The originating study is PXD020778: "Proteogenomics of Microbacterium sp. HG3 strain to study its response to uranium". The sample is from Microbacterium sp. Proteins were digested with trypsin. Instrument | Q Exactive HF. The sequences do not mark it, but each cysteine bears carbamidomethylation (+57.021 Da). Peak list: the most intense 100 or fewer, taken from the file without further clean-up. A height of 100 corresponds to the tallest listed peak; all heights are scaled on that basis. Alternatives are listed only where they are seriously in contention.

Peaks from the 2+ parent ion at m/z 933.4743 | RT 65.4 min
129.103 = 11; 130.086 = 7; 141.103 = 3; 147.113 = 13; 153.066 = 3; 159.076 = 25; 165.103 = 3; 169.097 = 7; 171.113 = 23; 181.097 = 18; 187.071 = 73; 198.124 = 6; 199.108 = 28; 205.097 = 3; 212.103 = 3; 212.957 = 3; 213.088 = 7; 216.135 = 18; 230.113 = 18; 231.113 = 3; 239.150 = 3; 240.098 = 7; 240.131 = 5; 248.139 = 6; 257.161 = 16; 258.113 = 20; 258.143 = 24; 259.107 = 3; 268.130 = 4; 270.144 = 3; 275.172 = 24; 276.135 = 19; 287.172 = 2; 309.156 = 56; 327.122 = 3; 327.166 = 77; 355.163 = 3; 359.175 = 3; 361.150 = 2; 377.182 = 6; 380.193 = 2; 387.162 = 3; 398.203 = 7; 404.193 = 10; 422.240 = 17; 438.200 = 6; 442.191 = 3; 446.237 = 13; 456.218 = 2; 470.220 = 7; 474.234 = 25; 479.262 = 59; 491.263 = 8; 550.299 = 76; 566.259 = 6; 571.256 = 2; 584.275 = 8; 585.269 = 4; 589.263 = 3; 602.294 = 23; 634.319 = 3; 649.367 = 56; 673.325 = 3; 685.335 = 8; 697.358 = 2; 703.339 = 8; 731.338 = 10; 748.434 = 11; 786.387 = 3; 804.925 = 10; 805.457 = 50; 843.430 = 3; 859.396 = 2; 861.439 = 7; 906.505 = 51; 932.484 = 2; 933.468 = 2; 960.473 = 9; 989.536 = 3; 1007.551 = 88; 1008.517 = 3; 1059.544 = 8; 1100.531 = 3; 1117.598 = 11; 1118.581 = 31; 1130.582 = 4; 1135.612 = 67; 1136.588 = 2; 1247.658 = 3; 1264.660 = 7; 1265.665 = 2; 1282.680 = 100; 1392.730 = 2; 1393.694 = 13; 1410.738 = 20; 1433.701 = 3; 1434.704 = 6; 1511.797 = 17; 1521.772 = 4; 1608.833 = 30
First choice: DAAPTQFQTTGVVAGFQK (0.99)
Mods: none | Molecular formula: C83H128N22O27 | Precursor error: +1.1 ppm | Share of listed intensity explained: 81% | Backbone bonds with an ion: 16 of 17 | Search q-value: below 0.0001 | Neutral mass: 1864.934 Da | Stretches of unproven order: D1-A2
Fragment ions:
* 129.103 = y1-18
* 130.086 = y1-17
* 141.103 = internal AP-28
* 147.113 = y1
* 159.076 = a2
* 169.097 = internal AP
* 171.113 = internal VA
* 181.097 = internal PT-18
* 187.071 = b2
* 199.108 = internal PT
* 205.097 = internal GF
* 230.113 = a3
* 240.098 = b3-18
* 248.139 = internal QF-28
* 257.161 = y2-18
* 258.143 = y2-17
* 270.144 = internal APT
* 275.172 = y2
* 276.135 = internal QF
* 327.166 = a4
* 355.163 = b4
* 359.175 = internal TQF-18
* 377.182 = internal TQF
* 398.203 = internal APTQ
* 404.193 = internal QFQ
* 422.240 = y3
* 438.200 = b5-18
* 474.234 = internal PTQF
* 479.262 = y4
* 550.299 = y5
* 566.259 = b6-18
* 602.294 = internal PTQFQ
* 649.367 = y6
* 697.358 = y13-17(2+)
* 703.339 = a7
* 731.338 = b7
* 748.434 = y7
* 804.925 = y15(2+)
* 805.457 = y8
* 859.396 = b8
* 906.505 = y9
* 989.536 = y10-18
* 1007.551 = y10
* 1117.598 = y11-18
* 1118.581 = y11-17
* 1135.612 = y11
* 1264.660 = y12-18
* 1265.665 = y12-18 isotope
* 1282.680 = y12
* 1392.730 = y13-18
* 1410.738 = y13
* 1511.797 = y14
* 1608.833 = y15